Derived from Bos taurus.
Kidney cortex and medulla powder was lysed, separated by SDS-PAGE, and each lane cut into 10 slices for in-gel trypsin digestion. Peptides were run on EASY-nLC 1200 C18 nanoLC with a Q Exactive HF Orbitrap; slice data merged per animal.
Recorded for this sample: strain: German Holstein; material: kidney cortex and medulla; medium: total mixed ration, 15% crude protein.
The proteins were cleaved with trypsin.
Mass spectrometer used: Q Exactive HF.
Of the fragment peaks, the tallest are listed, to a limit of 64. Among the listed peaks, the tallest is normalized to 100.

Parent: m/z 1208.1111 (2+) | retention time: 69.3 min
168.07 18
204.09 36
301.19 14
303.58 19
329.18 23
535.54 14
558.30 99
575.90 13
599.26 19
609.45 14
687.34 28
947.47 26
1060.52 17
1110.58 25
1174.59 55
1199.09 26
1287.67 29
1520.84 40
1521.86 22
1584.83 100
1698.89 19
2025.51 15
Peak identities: 558.30 is y5 | 687.34 is y6 | 947.47 is y8 | 1174.59 is y10 | 1287.67 is y11 | 1584.83 is y14 | 1698.89 is y15 | 329.18 is b3 | 1520.84 is y14-CH4SO | 599.26 is b6-NH3 | 301.19 is a3 | 1199.09 is prec-H2O 2+
Proposed sequence: QSLADTTNPSLINIM(+15.99)IEPQGTR (prob. 90%)
PTMs: oxidation on M15 | Precursor error: -1.4 ppm | Intensity explained: 71% | Bond coverage: 8 of 21 | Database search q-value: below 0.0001 | From protein: 2-hydroxyacyl-CoA lyase 1 (HACL1, F1MVP8) | Organism: Bos taurus